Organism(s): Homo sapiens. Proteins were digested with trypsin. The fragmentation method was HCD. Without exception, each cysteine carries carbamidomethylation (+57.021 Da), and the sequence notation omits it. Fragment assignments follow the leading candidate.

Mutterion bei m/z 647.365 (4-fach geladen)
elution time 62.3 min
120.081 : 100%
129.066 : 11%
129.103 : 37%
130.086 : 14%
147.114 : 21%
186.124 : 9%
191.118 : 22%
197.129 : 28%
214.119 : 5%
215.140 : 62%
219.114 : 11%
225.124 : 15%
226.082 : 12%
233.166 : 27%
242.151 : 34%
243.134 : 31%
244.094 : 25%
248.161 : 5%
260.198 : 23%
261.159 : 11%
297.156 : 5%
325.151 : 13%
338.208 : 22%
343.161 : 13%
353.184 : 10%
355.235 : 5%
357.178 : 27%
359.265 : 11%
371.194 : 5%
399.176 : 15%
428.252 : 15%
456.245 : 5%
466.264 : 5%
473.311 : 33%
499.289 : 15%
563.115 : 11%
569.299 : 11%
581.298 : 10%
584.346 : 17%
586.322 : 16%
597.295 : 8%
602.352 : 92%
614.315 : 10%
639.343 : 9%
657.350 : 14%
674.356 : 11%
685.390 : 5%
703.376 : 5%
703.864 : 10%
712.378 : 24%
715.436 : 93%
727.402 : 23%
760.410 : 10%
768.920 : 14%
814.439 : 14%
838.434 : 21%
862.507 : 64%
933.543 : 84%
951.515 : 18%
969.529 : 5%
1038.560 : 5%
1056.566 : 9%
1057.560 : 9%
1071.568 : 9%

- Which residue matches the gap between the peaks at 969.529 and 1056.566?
  The gap amounts to 87.037; the matching residue is serine (S) at residue mass 87.032.

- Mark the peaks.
  imm F: 120.08
y1-H2O: 129.10
y1-NH3: 130.09
y1: 147.11
internal NV-CO: 186.12
internal AF-CO: 191.12
internal NV: 214.12
a2: 215.14
internal AF: 219.11
b2-H2O: 225.12
internal FL-CO: 233.17
internal LQ: 242.15
b2: 243.13
internal QD: 244.09
y2: 260.20
internal FL: 261.16
internal ENV-H2O: 325.15
b3-H2O: 338.21
internal ENV: 343.16
internal EQL-H2O: 353.18
internal ILQ: 355.24
internal LQD: 357.18
y3: 359.27
internal EQL: 371.19
internal LENV: 456.25
b4-H2O: 466.26
y4: 473.31
internal KEQL: 499.29
b5-H2O: 581.30
y5-H2O: 584.35
y5: 602.35
b11²⁺: 657.35
b12-H2O²⁺: 712.38
y6: 715.44
b6: 727.40
b13-H2O²⁺: 768.92
b7-H2O: 838.43
y7: 862.51
y8: 933.54
b8-H2O: 951.52
b8: 969.53
b9-H2O: 1038.56
b9: 1056.57
b9 iso1: 1057.56

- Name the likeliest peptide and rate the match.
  {"EILQDKELSKEQLVAFLENVLK": "secure, 99%"}

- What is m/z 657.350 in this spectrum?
  Ion b11²⁺ is the peak at m/z 657.350: the first 11 residues (EILQDKELSKE), charge 2+.

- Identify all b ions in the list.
  b2, b6, b8, b9 and b11.

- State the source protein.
  DNA polymerase subunit gamma-2 (POLG2, Q9UHN1), residues 155 to 176.

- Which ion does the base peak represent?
  The peak at m/z 120.081 is the ion imm F, which here means the immonium ion of phenylalanine.